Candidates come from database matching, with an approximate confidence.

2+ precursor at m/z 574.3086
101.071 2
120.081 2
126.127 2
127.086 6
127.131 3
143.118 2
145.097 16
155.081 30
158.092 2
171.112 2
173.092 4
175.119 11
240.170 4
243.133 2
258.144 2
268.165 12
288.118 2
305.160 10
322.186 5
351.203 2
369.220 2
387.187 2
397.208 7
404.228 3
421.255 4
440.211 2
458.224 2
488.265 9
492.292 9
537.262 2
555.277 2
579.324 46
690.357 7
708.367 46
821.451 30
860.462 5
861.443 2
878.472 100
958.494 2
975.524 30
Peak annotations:
ion	m/z
y1+	175.12
y2+	322.19
y3+	421.26
y4+	492.29
y5+	579.32
y6+	708.37
y7+	821.45
y8+	878.47
y9+	975.52
y9++	488.27
b2+	173.09
y1-NH3+	158.09
y2-NH3+	305.16
y3-NH3+	404.23
y6-H2O+	690.36
y8-H2O+	860.46
y8-NH3+	861.44
y9-NH3+	958.49
b2-H2O+	155.08
a2+	145.10
int(GL-CO)	143.12
int(GL)	171.11
int(LE)	243.13
int(SAV)	258.14
int(PGL)	268.17
int(ESA)	288.12
int(GLES)	387.19
int(PGLE)	397.21
int(PGLESA)	555.28
imm. F	120.08
Assignment: TAPGLESAVFR 99%
Modified residues: none; Error: -0.6 ppm; Matched intensity: 94%; Cleavages seen: 9 of 10; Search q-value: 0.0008; Protein match: biotin carboxylase (KCV87_34620, A0AA45R489); Protein's organism: Actinosynnema pretiosum; Order taken from the database: T1-A2

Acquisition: Derived from Actinosynnema pretiosum. Experimental condition: strain: ATCC 31280; material: mycelium cell lysate; genotype: wild type; extract: photoaffinity probe pull-down, streptavidin enrichment; tmt mix: dead-YNE control probe (126) and QG-YNE AP-3 probe (127). Digestion: trypsin. Spectra from Orbitrap Fusion Lumos, fragmentation method HCD.